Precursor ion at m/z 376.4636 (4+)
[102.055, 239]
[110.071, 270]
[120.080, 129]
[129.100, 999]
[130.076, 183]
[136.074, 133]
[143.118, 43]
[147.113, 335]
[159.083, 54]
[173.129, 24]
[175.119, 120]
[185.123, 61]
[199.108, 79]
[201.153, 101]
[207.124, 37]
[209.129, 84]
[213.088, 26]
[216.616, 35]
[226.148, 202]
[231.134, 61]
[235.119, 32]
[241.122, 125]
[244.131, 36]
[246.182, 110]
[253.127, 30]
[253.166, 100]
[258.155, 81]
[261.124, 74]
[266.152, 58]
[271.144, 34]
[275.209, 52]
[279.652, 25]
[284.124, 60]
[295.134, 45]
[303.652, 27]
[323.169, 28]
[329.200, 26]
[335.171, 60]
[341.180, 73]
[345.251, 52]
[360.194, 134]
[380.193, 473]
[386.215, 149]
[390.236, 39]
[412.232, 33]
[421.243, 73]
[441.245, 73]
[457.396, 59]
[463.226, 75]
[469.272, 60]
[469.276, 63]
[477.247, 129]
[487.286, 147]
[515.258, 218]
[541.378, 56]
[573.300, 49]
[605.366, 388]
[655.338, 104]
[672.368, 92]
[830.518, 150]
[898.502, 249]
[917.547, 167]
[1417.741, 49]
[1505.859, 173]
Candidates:
1. TRQEASPKPYVVK (very strong)
Modified residues: none
Formula: C67H111N19O20
Theoretical neutral mass: 1501.8253 Da
Precursor mass error: +0.0 ppm
Cleavages seen: 9 of 12
Annotation:
- 102.055: Imm-E
- 136.074: Imm-Y
- 147.113: y1
- 173.129: y3^2
- 246.182: y2
- 258.155: b2
- 345.251: y3
- 360.194: int. PYV
- 386.215: b3
- 515.258: b4
- 605.366: y5
- 830.518: y7
- 917.547: y8

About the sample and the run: Digested with trypsin.